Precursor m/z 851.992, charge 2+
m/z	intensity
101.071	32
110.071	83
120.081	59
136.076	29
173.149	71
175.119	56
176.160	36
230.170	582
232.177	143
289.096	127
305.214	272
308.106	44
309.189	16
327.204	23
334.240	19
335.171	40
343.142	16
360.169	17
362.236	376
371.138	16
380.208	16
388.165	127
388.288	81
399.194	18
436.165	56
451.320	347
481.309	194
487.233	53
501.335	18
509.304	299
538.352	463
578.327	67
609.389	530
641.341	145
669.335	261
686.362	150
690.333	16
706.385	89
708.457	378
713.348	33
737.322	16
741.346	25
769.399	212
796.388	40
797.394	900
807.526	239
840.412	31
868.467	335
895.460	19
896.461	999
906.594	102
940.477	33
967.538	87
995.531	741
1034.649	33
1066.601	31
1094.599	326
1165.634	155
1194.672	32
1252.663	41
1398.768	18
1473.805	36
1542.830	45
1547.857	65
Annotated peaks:
mz,ion
451.320,y1 +K[TMTpro]
538.352,y2 +S
609.389,y3 +A
708.457,y4 +V
807.526,y5 +V
906.594,y6 +V
1034.649,y7 +Q
1194.672,y8 +C[Carbamidomethyl]
362.236,b1 +[TMTpro]-G
509.304,b2 +F
669.335,b3 +C[Carbamidomethyl]
797.394,b4 +Q
896.461,b5 +V
995.531,b6 +V
1094.599,b7 +V
1165.634,b8 +A
1252.663,b9 +S
334.240,a1
481.309,a2
641.341,a3
769.399,a4
868.467,a5
967.538,a6
1066.601,a7
289.096,int(C[Carbamidomethyl]Q)
308.106,int(FC[Carbamidomethyl])
327.204,int(QVV)
388.165,int(C[Carbamidomethyl]QV)
436.165,int(FC[Carbamidomethyl]Q)
487.233,int(C[Carbamidomethyl]QVV)
101.071,Q immonium
120.081,F immonium
305.214,intact tag
Rank 1: [TMTpro]-GFC[Carbamidomethyl]QVVVASK[TMTpro]
Posterior probability: 99%
Elemental formula: C64[13C]14H129N15[15N]4O20S
Calculated mass: 1701.9733 Da
Intensity explained: 81%
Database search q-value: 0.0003
Protein's organism: Homo sapiens
Precursor neutral mass: 1701.969 Da
Order taken from the database: none

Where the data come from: The origin of the sample is Homo sapiens. Experimental condition: strain: HepaRG. Cleavage enzyme: trypsin.